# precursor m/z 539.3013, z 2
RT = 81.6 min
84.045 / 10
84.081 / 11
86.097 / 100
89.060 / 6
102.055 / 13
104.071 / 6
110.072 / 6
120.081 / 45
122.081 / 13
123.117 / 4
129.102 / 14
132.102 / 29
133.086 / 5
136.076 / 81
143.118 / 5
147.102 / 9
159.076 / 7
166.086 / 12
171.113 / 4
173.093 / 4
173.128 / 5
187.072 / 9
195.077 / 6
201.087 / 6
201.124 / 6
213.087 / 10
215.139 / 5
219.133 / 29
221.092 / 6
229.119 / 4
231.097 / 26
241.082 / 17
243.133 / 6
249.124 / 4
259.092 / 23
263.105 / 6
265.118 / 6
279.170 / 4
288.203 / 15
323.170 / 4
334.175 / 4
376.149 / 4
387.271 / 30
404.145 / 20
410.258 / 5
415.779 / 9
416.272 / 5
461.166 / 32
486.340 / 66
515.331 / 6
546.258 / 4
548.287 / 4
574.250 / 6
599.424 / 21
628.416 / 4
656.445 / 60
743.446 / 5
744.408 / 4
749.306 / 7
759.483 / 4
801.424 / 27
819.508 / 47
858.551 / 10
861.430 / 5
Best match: EEYGLVVRL
Estimated probability: 99%
Formula: C49H80N12O15
Explained intensity: 64%
Cleavages seen: 7 of 8
From protein: Spatacsin (SPG11, Q96JI7)
Protein positions: 2154-2162
Taxon: Homo sapiens
Neutral mass: 1076.588 Da
Annotated peaks: 132.102 -> y(1) | 288.203 -> y(2) | 387.271 -> y(3) | 486.340 -> y(4) | 599.424 -> y(5) | 656.445 -> y(6) | 819.508 -> y(7) | 410.258 -> y(7) 2+ | 259.092 -> b(2) | 241.082 -> b(2)-H2O | 404.145 -> b(3)-H2O | 461.166 -> b(4)-H2O | 574.250 -> b(5)-H2O | 102.055 -> a(1) | 231.097 -> a(2) | 143.118 -> internal GL-CO | 171.113 -> internal GL | 221.092 -> internal YG | 334.175 -> internal YGL | 84.045 -> immonium E-H2O | 86.097 -> immonium L/I | 136.076 -> immonium Y

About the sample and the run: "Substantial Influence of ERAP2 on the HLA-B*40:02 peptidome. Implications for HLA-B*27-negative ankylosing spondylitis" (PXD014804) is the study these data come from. Organism of origin: Homo sapiens. Sample details: strain: HMy2.C1R transfected with HLA-B*40:02; material: B lymphoblastoid cells; extract: HLA class I-bound peptides (W6/32 immunoaffinity, acid elution). There was no protease digestion in this experiment. Instrument and fragmentation method: Q Exactive, HCD.